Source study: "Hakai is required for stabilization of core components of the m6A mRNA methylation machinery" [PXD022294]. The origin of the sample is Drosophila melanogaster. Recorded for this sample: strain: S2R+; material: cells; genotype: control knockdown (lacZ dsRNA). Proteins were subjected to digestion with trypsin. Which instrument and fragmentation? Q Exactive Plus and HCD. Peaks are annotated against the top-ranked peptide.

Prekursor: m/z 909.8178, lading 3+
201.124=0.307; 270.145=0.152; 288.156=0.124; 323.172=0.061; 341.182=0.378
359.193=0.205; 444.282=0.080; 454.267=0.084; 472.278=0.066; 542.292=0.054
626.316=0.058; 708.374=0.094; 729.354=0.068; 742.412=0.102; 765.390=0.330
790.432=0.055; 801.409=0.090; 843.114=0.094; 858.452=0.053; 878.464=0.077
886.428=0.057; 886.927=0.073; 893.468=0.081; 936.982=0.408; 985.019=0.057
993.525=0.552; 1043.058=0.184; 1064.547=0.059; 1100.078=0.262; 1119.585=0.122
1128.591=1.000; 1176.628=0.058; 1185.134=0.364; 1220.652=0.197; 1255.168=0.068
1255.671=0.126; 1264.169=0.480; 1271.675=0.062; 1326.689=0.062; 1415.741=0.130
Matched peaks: 201.12 is b2; 270.15 is b3-18; 288.16 is b3; 341.18 is b4-18; 359.19 is b4; 444.28 is a5; 454.27 is b5-18; 472.28 is b5; 626.32 is b7-17; 708.37 is y12(2+); 742.41 is b8; 765.39 is y6; 801.41 is y14(2+); 843.11 is y24(3+); 893.47 is y16(2+); 936.98 is y17(2+); 985.02 is y18-17(2+); 993.53 is y18(2+); 1043.06 is y19(2+); 1100.08 is y20(2+); 1119.59 is y21-18(2+); 1128.59 is y21(2+); 1176.63 is y22-17(2+); 1185.13 is y22(2+); 1220.65 is y23(2+); 1255.17 is y24-18(2+); 1255.67 is y24-18(2+)+i; 1264.17 is y24(2+); 1415.74 is y12
Best match: SLSALGNVISALADGNKTHIPYRDSK [0.99]
PTMs: none
Formula: C118H195N35O39
Theoretical neutral mass: 2726.4351 Da
Bond coverage: 12 of 25
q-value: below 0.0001
Order taken from the database: S1-L2, A11-L12, A13-D14, G15-I20, P21-K26